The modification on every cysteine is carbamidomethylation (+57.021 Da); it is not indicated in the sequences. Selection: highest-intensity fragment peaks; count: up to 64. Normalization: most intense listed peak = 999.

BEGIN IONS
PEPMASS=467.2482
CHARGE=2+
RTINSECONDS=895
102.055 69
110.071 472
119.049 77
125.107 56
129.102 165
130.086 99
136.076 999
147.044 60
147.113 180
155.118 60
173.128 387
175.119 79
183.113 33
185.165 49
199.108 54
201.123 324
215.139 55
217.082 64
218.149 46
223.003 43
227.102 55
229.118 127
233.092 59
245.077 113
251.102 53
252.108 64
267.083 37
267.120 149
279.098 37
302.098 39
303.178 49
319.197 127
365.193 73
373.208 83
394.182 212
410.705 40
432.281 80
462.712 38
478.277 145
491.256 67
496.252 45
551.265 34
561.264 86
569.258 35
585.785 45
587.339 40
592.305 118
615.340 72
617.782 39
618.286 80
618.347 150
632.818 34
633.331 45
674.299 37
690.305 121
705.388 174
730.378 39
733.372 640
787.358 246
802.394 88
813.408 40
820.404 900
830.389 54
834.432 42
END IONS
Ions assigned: 102.055 = immonium E, 129.102 = y1-H2O, 130.086 = y1-NH3, 147.113 = y1, 173.128 = a2, 183.113 = b2-H2O, 201.123 = b2, 218.149 = y2, 302.098 = N[Deamidated]GE internal, 319.197 = y3, 410.705 = y8++, 432.281 = y4, 618.347 = y6, 733.372 = y7, 802.394 = y8-H2O, 820.404 = y8
ID: LSN[Deamidated]GELTAK
Estimated probability: 0.99
Theoretical neutral mass: 932.4815 Da
Error: +0.4 ppm
Share of listed intensity explained: 41%
Bond coverage: 7 of 8
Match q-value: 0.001
Stretches of unproven order: G4-E5

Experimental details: Proteins were proteolysed with trypsin. Which instrument and fragmentation? Orbitrap Exploris 480 and HCD.